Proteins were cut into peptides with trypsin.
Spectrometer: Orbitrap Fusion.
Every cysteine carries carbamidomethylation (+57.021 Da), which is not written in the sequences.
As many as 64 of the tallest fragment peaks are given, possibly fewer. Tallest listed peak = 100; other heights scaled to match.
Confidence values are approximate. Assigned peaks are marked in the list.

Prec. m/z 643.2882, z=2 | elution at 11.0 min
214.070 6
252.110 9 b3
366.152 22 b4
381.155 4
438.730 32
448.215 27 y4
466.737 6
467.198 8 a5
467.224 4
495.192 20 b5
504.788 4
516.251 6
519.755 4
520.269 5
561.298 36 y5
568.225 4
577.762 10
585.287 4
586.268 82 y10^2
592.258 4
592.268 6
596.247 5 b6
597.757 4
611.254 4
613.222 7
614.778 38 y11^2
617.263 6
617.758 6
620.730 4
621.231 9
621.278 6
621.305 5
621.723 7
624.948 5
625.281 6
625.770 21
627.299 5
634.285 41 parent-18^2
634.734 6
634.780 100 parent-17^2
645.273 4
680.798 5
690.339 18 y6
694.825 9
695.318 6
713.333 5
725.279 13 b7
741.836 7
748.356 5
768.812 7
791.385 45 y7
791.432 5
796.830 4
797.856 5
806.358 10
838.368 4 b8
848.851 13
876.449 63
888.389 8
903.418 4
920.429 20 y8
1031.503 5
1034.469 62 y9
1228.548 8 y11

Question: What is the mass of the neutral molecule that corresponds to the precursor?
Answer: Mass (neutral) 1284.562 Da, computed as (m/z − 1.00728) × 2.

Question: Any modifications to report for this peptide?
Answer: No, none.

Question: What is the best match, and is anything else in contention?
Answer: GGHNETEIGTDR 99%

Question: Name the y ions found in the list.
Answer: y4, y5, y6, y7, y8, y9, y10 and y11.